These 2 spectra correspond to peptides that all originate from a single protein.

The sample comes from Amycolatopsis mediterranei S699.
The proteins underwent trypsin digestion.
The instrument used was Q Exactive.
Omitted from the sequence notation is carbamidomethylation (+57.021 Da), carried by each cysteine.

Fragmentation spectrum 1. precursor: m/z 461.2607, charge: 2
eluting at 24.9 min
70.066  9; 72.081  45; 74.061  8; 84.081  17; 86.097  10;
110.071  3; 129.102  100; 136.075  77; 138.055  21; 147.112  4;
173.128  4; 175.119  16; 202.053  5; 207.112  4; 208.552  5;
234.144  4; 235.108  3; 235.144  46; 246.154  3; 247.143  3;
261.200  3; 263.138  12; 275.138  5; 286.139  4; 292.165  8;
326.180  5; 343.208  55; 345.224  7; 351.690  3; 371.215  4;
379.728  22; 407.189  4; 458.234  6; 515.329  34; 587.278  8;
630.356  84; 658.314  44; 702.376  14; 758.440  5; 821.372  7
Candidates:
  YKDGIVAR: 0.99
Fragment annotation:
y6+ 630.356
immonium Y 136.075
immonium V 72.081
y5+ 515.329
y7++ 379.728
immonium K-NH3 84.081
y1+ 175.119
immonium L/I 86.097
b2+ 292.165
y3+ 345.224
b2-NH3+ 275.138
y7-NH3++ 371.215
b3+ 407.189
int(DGI) 286.139
y2+ 246.154
Probably mixed in: VYAEDPAR (2+, m/z 460.73): b2+ 263.138, y3+ 343.208, y4+ 458.234, y5+ 587.278, y6+ 658.314, y7+ 821.372

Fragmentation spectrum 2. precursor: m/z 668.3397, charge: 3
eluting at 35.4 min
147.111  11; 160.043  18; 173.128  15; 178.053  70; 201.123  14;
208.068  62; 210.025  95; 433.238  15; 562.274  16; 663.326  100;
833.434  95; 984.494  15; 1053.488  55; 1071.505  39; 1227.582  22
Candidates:
  VTYSHPEVASVGLTESQAK: 0.99
Fragment annotation:
y6+ 663.326
y8+ 833.434
b10-H2O+ 1053.488
b10+ 1071.505
b12+ 1227.582
y5+ 562.274
y4+ 433.238
b9+ 984.494
a2+ 173.128
b2+ 201.123
y1+ 147.111

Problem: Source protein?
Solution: Dihydrolipoyl dehydrogenase (RAM_11050, A0A9R0NU49).

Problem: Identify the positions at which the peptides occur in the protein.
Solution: YKDGIVAR (87-94), VTYSHPEVASVGLTESQAK (340-358).

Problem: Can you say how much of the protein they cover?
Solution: 6%, that is 27 of 457 residues.